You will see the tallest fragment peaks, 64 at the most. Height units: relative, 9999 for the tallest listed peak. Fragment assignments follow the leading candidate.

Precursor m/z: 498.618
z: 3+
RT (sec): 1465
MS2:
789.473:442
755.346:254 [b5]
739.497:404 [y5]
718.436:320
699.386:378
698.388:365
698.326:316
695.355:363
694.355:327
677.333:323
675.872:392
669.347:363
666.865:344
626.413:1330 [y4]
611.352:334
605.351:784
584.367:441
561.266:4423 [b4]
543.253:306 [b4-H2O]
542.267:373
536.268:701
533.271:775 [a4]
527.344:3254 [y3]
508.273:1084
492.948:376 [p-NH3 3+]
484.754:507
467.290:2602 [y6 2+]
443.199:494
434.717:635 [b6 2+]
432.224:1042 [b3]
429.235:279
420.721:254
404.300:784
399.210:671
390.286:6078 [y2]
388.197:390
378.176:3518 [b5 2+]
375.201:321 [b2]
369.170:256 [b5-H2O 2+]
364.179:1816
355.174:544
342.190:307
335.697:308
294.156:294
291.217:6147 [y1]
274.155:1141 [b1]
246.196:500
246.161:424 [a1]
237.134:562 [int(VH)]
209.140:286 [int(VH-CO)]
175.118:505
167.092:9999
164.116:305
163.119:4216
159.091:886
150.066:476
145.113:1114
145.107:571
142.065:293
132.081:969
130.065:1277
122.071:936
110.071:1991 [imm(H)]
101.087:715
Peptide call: (itraq4)-ETGEH(cam)LVHVK(itraq4)
Probability: 90%
Calculated mass: 1492.8242 Da | Share of listed intensity explained: 49% | Bond coverage: 9 of 9 | Source protein: Filamin-A (FLNA, P21333) | Protein's organism: Homo sapiens

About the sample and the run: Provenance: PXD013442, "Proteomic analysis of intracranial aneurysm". Organism of origin: Homo sapiens. Sample conditions: material: brain vessel tissue; groups in itraq mix: control and three intracranial aneurysm subgroups (pooled). Enzyme: trypsin. Instrument: LTQ Orbitrap (fragmentation by HCD).